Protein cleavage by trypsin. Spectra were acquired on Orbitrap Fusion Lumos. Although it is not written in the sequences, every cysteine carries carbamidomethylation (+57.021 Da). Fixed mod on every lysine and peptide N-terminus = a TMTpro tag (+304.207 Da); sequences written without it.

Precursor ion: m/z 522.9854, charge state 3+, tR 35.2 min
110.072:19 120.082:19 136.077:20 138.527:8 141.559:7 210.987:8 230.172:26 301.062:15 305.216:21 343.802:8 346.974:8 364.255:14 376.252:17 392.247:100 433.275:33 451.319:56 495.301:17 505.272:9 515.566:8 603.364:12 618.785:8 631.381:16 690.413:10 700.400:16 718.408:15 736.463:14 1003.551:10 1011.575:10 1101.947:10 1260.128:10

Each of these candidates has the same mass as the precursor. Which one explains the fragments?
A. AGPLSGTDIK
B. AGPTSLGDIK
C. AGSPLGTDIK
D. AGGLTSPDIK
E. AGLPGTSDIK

B, namely AGPTSLGDIK.

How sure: near certain, 99%
What each peak is: 305.216 = cleaved tag, 376.252 = b1, 433.275 = b2, 451.319 = y1, 631.381 = b4, 690.413 = a5, 700.400 = b5-H2O, 718.408 = b5, 736.463 = y4, 1003.551 = b8